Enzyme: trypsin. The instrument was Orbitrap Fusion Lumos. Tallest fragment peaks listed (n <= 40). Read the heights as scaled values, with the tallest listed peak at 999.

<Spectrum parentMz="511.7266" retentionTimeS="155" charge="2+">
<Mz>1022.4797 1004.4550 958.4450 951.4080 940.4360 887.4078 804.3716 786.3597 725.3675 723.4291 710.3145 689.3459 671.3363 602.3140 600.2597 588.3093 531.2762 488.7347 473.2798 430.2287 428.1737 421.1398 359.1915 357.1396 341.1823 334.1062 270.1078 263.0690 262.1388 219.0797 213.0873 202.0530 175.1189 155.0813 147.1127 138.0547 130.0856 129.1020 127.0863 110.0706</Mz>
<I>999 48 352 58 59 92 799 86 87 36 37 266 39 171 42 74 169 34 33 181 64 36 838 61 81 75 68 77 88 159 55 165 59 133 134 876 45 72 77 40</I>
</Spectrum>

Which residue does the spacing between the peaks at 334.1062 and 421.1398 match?
The gap equals 87.0336 and corresponds to serine (S), which has a residue mass of 87.0320.

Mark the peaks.
y1-H2O+ 129.10, y1-NH3+ 130.09, y1+ 147.11, b2-CH4SO+ 155.08, int(PD) 213.09, b2+ 219.08, y2+ 262.14, int(M[Oxidation]D) 263.07, b3-CH4SO+ 270.11, b3+ 334.11, y3-H2O+ 341.18, b4-CH4SO+ 357.14, y3+ 359.19, b4+ 421.14, b5-CH4SO+ 428.17, y4+ 430.23, y5+ 531.28, b7-CH4SO+ 600.26, y6+ 602.31, y7-H2O+ 671.34, y7+ 689.35, y8-H2O+ 786.36, y8+ 804.37, y9-CH4SO+ 887.41, y9+ 951.41

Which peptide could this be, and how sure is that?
{"AM[Oxidation]DSATAPDK": 0.99}

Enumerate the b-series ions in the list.
b2, b3 and b4.

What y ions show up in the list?
y1, y2, y3, y4, y5, y6, y7, y8 and y9.

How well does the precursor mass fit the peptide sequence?
The deviation from the calculated m/z of 511.7266 is 0.0 ppm.